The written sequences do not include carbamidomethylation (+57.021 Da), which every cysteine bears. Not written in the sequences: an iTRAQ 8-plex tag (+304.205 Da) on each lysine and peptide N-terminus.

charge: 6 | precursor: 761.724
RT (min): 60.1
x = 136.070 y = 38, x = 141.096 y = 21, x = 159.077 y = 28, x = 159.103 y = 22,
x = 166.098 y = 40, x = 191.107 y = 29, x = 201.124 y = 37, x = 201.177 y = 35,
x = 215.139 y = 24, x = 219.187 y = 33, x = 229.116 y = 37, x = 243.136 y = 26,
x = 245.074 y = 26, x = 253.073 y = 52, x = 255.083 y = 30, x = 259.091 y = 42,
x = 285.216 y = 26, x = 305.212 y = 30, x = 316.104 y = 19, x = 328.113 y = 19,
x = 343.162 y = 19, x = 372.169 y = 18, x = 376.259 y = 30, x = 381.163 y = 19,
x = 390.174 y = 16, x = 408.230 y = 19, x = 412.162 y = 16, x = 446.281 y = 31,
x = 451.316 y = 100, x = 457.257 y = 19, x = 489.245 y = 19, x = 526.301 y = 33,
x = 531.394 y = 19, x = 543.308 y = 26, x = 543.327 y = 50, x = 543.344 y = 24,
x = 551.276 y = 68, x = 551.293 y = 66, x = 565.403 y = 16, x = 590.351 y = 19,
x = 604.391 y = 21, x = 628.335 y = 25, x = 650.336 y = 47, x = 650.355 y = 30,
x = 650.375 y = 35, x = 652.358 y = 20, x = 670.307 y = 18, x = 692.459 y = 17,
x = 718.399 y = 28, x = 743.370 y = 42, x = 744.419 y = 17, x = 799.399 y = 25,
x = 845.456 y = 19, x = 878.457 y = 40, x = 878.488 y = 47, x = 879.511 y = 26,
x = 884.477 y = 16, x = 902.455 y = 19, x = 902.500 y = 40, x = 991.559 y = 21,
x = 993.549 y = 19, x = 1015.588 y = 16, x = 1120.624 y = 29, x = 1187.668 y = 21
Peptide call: MDVIDLEDETIDAEILNSMAVTNEHFQTALGTSNPSALR [possible, 60%]
Fragment assignments: 543.327 is y5; 845.456 is y8 +TSN; 902.455 is y9 +G; 551.276 is b2 +MD; 650.355 is b3 +V; 878.457 is b5 +ID; 991.559 is b6 +L; 526.301 is y5-NH3; 305.212 is intact tag

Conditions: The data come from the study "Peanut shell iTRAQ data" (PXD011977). The sample was sourced from Arachis hypogaea. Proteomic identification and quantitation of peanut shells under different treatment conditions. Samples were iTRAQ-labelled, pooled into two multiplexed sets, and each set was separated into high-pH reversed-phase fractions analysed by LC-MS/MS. The protein sample was treated with trypsin for digestion. What were the spectra measured on? TripleTOF 5600.